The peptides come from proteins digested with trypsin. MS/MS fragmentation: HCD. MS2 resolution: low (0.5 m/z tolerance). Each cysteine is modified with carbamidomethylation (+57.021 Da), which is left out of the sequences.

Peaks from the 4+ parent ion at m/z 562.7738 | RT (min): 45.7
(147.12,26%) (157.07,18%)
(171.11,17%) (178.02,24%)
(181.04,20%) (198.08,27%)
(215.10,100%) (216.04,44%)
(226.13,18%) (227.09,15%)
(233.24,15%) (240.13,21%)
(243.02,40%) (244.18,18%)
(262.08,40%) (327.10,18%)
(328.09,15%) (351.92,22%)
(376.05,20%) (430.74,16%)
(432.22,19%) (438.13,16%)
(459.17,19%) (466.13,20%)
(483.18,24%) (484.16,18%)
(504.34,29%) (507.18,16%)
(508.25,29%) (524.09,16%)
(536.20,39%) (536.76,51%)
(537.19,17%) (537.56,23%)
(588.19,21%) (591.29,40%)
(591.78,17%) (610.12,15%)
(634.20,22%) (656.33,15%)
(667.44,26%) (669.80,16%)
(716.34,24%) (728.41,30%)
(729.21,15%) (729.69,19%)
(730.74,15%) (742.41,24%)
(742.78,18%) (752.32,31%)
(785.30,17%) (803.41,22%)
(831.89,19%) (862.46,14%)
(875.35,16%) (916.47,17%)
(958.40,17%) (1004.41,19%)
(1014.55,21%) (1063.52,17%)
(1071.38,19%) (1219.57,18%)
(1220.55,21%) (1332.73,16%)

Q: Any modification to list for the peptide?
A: No reportable modification.

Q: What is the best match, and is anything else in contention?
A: {"IESQENSKLSQEFHSLEDK": 0.99}

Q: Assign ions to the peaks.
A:
147.12  y1+
215.10  a2+
243.02  b2+
262.08  y2+
504.34  y4+
591.29  y5+
728.41  y6+
752.32  b13-H2O++ or b13-NH3++
831.89  y14++
875.35  y7+
916.47  b8+
1004.41  y8+
1219.57  y10+
1332.73  y11+

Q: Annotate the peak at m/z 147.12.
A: For m/z 147.12, the assignment is y1+: the last residue (K), charge 1+.

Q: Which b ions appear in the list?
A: b2 and b8.